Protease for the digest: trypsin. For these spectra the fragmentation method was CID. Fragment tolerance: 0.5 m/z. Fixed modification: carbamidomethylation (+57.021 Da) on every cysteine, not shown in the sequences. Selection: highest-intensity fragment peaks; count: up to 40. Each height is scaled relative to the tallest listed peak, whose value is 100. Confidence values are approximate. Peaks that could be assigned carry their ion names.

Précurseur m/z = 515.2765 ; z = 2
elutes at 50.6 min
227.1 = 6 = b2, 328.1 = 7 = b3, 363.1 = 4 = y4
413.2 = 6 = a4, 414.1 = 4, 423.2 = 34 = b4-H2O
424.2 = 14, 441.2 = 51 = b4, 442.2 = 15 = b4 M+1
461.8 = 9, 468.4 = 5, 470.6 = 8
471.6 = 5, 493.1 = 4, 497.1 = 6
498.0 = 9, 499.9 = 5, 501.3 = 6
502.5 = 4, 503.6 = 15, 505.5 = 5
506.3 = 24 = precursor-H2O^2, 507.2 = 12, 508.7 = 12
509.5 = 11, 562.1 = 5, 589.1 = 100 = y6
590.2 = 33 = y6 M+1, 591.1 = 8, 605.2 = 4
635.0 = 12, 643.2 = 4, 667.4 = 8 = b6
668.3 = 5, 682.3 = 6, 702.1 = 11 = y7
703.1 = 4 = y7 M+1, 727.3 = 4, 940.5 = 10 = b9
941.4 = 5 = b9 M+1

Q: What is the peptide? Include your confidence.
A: LITLPEGSEA, 0.99

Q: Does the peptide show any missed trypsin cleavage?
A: No missed sites.